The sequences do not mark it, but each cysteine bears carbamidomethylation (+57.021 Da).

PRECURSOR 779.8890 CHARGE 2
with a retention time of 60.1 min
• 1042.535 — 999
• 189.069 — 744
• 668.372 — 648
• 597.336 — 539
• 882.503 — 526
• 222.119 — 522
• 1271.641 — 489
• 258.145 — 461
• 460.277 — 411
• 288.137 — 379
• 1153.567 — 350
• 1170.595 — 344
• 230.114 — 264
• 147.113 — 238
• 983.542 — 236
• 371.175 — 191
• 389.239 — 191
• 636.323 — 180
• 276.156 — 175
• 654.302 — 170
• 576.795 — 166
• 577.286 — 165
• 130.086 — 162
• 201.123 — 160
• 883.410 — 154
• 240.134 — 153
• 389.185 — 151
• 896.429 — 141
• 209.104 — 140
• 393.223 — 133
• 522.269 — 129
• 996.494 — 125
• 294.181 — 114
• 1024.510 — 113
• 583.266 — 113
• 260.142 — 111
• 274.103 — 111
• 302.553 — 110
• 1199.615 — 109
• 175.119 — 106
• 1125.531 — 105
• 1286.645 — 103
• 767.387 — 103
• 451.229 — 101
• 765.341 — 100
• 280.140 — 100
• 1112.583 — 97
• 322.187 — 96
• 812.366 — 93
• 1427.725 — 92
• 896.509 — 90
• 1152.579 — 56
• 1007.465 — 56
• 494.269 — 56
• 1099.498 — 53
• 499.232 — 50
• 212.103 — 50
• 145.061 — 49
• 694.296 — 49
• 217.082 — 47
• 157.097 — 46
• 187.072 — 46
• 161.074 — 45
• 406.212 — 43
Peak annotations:
  147.113 y1
  276.156 y2
  389.239 y3
  460.277 y4
  597.336 y5
  668.372 y6
  882.503 y8
  1042.535 y9
  1170.595 y10
  1271.641 y11
  636.323 y11++
  1427.725 y13
  189.069 b2
  288.137 b3
  389.185 b4
  1099.498 b10
  130.086 y1-NH3
  258.145 y2-H2O
  1152.579 y10-H2O
  1153.567 y10-NH3
  576.795 y10-H2O++
  577.286 y10-NH3++
  371.175 b4-H2O
  499.232 b5-H2O
  161.074 a2
  260.142 a3
  157.097 int(GV)
  201.123 int(VT)
  209.104 int(AH)
  212.103 int(TQ-H2O)
  230.114 int(TQ)
  280.140 int(AHA)
  322.187 int(IAH)
  393.223 int(IAHA)
  451.229 int(HALE)
Top hit: MGVTQCTIAHALEK
Reliability: confident, 99%
Elemental formula: C65H111N19O21S2
Calculated monoisotopic mass: 1557.7643 Da
Precursor mass error: -0.6 ppm
Share of listed intensity explained: 72%
Backbone bonds with an ion: 12 of 13
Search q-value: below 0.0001
Protein match: Sucrose synthase (KK1_027196, A0A151S836)
Measured neutral mass: 1557.763 Da
Order not shown by the fragments: T7-I8

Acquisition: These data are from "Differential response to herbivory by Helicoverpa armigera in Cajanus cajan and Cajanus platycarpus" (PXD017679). The sample was prepared from Cajanus cajan. Conditions of this sample: material: leaf. Digestion was done with trypsin. Spectrometer: Q Exactive HF.